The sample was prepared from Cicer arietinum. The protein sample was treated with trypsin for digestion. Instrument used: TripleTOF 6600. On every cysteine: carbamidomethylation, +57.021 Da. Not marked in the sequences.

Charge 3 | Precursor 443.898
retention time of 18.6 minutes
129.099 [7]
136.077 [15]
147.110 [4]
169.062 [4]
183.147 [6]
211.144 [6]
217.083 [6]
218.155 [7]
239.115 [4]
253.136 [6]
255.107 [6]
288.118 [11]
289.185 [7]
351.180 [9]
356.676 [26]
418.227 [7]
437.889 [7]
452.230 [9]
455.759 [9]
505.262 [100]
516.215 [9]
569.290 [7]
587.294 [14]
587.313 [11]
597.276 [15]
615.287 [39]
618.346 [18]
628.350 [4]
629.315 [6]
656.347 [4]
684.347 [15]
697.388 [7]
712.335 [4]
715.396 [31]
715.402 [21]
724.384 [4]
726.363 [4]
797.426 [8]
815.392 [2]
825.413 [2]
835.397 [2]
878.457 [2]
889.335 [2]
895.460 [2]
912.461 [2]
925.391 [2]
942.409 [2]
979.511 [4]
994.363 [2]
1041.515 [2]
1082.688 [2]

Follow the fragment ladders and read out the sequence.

The precursor has m/z 443.898 and charge 3+, which gives a neutral mass of 1328.672 Da.

y series | from C-terminus | start H2O + H+ (19.018):
y1 147.110: +128.092 = K
y3 289.185: +142.075 = a gap consistent with A + A
y4 418.227: +129.042 = E
y5 505.262: +87.035 = S
y6 618.346: +113.084 = L/I
y7 715.396: +97.050 = P
y8 878.457: +163.061 = Y
y9 979.511: +101.054 = T
MH+ exceeds the last y ion by 350.17, corresponding to a gap, left open

We read the b series from the N-terminus, starting from a proton (1.007):
b(n) 351.180: +350.173 = a gap, left open
b(n) 452.230: +101.050 = T
b(n) 615.287: +163.057 = Y
b(n) 712.335: +97.048 = P
b(n) 825.413: +113.078 = L/I
b(n) 912.461: +87.048 = S
b(n) 1041.515: +129.054 = E
Beyond the last b ion, up to the whole peptide (MH+, less water): 270.15 = perhaps N + R (order unknown)

The steps fix [gap 350.173]TYPLSE[gap 142.075]K, where a mass stands for residues that they leave open. Each L may be isoleucine.

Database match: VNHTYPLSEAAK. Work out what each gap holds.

VNH weighs 350.170, for the gap of 350.173.
AA weighs 142.074, for the gap of 142.075.
Its calculated mass is 1328.672 Da, and the precursor gives 1328.672.

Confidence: confident, 99%
Matched peaks: y_5 505.262; b_5 615.287; y_7 715.396; b_6^2 356.676; y_6 618.346; a_6 684.347; b_5-H2O 597.276; Y immonium 136.077; a_5 587.294; internal SEA 288.118; b_3 351.180; b_4 452.230; a_7 797.426; y_3 289.185; y_4 418.227; p-H2O^3 437.889; internal PLSEAA 569.290; y_7-H2O 697.388; internal PL 211.144; internal SE 217.083; y_5^2 253.136; y_1 147.110; internal HT 239.115; b_6 712.335; y_9 979.511; b_7 825.413; y_8 878.457; b_8 912.461; b_9 1041.515